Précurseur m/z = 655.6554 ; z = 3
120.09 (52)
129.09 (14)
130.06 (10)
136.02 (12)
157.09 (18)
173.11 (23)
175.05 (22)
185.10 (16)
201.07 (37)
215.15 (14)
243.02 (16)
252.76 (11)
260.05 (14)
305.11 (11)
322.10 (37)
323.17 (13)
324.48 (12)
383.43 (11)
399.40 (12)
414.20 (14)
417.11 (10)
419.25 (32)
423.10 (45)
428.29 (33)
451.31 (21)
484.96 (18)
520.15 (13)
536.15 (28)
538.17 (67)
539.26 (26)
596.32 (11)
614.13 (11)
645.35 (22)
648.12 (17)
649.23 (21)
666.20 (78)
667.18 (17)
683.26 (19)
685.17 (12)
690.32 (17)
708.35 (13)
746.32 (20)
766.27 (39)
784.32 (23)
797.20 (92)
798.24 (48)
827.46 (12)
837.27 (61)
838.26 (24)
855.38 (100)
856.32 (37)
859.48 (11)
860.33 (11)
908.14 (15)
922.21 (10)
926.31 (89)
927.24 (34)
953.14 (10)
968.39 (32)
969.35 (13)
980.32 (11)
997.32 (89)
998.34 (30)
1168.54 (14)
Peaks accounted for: 175.05 y1 +R | 322.10 y2 +F | 538.17 y4 +SE | 666.20 y5 +Q | 797.20 y6 +M | 926.31 y7 +E | 997.32 y8 +A | 423.10 b4 | 536.15 b5 +I | 683.26 b6 +F | 784.32 b7 +T | 855.38 b8 +A | 428.29 b8²⁺ | 968.39 b9 +I | 484.96 b9²⁺ | 1168.54 b11 +AE | 157.09 y1-H2O | 305.11 y2-NH3 | 649.23 y5-NH3 | 980.32 y8-NH3 | 766.27 b7-H2O | 419.25 b8-H2O²⁺ | 520.15 b10²⁺ or y4-H2O | 120.09 immonium F | 539.26 y4 iso1 | 667.18 y5 iso1 | 798.24 y6 iso1 | 856.32 b8 iso1 | 927.24 y7 iso1 | 969.35 b9 iso1 | 998.34 y8 iso1
Match: AVHDIFTAIAEMQSEFR [0.99]
Mods: none
Chemical formula: C87H133N23O27S
Monoisotopic mass: 1963.9462 Da
Matched intensity: 69%
Cleavages seen: 12 of 16
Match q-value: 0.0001
From protein: EG:BACR25B3.9 protein (Klp3A, Q9XZ29)
Location: 116-132
Organism: Drosophila melanogaster
Observed mass: 1963.944 Da

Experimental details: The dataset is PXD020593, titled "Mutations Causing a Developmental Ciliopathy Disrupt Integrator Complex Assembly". Species listed for the study: Drosophila melanogaster and Homo sapiens. Digestion protease: trypsin. Which instrument? Orbitrap Fusion. The fragment scans are low resolution (about ±0.5 m/z).